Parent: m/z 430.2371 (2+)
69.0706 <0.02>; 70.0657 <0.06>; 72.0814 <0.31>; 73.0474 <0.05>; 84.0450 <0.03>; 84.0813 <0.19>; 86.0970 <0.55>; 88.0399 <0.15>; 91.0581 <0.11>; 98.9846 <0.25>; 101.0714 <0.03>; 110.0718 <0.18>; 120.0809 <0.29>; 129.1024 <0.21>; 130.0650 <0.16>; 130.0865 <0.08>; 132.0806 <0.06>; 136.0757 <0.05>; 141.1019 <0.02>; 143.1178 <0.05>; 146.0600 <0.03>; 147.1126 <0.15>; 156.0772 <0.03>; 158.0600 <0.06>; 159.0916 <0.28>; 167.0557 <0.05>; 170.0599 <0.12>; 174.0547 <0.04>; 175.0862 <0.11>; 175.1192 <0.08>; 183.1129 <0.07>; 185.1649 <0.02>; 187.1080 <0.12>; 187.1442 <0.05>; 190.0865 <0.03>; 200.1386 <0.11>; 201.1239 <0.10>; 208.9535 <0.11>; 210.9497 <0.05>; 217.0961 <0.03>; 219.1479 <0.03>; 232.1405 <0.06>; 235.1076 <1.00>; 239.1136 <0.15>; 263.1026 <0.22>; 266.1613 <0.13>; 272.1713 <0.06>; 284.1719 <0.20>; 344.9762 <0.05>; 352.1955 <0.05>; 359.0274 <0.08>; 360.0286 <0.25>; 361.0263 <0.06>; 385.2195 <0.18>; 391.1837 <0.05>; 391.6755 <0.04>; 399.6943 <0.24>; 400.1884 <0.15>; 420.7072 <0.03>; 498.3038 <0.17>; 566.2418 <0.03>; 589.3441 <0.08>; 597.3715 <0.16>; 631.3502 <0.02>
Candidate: DFVITHK (prob. 99%)
Modified residues: none; Molecular formula: C40H62N10O11; Calculated mass: 858.4600 Da; Precursor error: -0.4 ppm; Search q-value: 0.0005; Protein's organism: Dreissena polymorpha; Residues whose order the peaks leave open: D1-F2
Peak labels: 72.0814 imm(V), 84.0813 imm(K-NH3), 86.0970 imm(L/I), 88.0399 a1, 110.0718 imm(H), 120.0809 imm(F), 129.1024 y1-H2O, 130.0865 y1-NH3, 147.1126 y1, 235.1076 a2, 239.1136 internal-TH, 263.1026 b2, 266.1613 y2-H2O, 284.1719 y2, 352.1955 internal-ITH, 385.2195 y3, 498.3038 y4, 597.3715 y5

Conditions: Biological source: Dreissena polymorpha. Digestion was done with trypsin. These spectra were measured on Q Exactive HF.